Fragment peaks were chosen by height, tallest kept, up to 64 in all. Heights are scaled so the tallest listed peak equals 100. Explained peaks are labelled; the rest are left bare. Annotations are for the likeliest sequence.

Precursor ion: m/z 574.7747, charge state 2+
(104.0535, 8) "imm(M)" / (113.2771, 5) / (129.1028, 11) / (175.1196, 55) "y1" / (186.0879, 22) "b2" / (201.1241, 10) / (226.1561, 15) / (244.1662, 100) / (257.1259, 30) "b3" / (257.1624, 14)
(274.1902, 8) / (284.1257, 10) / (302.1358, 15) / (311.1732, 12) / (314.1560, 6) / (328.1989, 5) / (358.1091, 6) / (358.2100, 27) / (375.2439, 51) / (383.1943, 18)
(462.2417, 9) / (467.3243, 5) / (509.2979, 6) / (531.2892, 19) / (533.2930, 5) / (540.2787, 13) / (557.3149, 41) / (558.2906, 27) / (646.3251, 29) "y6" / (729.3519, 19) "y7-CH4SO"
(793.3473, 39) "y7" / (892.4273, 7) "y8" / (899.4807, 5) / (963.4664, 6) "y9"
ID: ANAVM[Oxidation]AAEAER (prob. 99%)
PTMs: oxidation on M5
Molecular formula: C45H77N15O18S
Intensity explained: 33%
Bonds covered: 5 of 10
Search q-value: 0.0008
Protein: UPF0324 membrane protein DVU_0943 (DVU_0943, Q72DI6)
Protein positions: 58-68
Protein's organism: Nitratidesulfovibrio vulgaris
Residues whose order the peaks leave open: A1-N2, A6-E10

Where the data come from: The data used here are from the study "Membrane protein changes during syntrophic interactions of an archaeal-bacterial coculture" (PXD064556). The study covers Nitratidesulfovibrio vulgaris str. Hildenborough and Methanococcus maripaludis S2. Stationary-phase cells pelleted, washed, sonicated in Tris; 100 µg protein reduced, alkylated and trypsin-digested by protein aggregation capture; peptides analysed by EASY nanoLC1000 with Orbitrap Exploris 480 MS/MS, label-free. Experimental condition: material: whole cells; medium: CCMA medium, anaerobic, 37 °C; time: stationary phase. Digestion enzyme: trypsin. MS/MS on Orbitrap Exploris 480, fragmentation by HCD.